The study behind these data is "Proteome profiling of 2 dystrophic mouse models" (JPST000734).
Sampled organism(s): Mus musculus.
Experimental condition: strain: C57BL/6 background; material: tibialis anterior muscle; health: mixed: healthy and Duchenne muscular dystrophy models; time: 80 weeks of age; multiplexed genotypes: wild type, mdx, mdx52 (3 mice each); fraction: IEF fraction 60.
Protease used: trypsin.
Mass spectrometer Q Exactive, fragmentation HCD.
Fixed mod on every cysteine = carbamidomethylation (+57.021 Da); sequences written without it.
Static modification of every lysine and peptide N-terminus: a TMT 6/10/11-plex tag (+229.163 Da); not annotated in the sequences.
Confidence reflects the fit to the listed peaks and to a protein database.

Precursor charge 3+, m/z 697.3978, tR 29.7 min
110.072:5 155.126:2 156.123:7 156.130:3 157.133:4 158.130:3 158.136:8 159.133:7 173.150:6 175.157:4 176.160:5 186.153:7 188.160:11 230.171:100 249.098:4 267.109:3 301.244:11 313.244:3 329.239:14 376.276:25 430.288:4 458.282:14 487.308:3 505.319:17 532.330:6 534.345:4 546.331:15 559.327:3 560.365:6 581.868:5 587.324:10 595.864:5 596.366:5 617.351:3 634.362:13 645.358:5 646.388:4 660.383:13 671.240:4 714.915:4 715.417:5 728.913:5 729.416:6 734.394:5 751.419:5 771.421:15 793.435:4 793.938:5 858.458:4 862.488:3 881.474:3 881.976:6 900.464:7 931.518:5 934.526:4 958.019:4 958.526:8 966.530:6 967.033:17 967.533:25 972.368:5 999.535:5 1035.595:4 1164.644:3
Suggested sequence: VEEFKVEHEEK
Confidence in the match: firm, 99%
Alternative assignments: none
Modified residues: only the fixed ones
Elemental formula: C86[13C]12H155N18[15N]3O28
Calculated monoisotopic mass: 2089.1664 Da
Error: +2.5 ppm
Backbone bonds with an ion: 10 of 10
Residues whose order the peaks leave open: none
What each peak is:
110.072 5 imm(H)
155.126 2 unknown
156.123 7 unknown
156.130 3 unknown
157.133 4 unknown
158.130 3 unknown
158.136 8 unknown
159.133 7 unknown
173.150 6 unknown
175.157 4 unknown
176.160 5 unknown
186.153 7 unknown
188.160 11 unknown
230.171 100 cleaved tag
249.098 4 unknown
267.109 3 unknown
301.244 11 a1+
313.244 3 unknown
329.239 14 b1+
376.276 25 y1+
430.288 4 a2+
458.282 14 b2+
487.308 3 y2-H2O+
505.319 17 y2+
532.330 6 unknown
534.345 4 unknown
546.331 15 b5++
559.327 3 a3+
560.365 6 unknown
581.868 5 unknown
587.324 10 b3+
595.864 5 b6++
596.366 5 b6++ isotope
617.351 3 unknown
634.362 13 y3+
645.358 5 unknown
646.388 4 unknown
660.383 13 b7++
671.240 4 unknown
714.915 4 unknown
715.417 5 unknown
728.913 5 b8++
729.416 6 b8++ isotope
734.394 5 b4+
751.419 5 unknown
771.421 15 y4+
793.435 4 b9++
793.938 5 b9++ isotope
858.458 4 unknown
862.488 3 unknown
881.474 3 y10++
881.976 6 y10++ isotope
900.464 7 y5+
931.518 5 unknown
934.526 4 unknown
958.019 4 unknown
958.526 8 unknown
966.530 6 unknown
967.033 17 unknown
967.533 25 unknown
972.368 5 unknown
999.535 5 y6+
1035.595 4 unknown
1164.644 3 unknown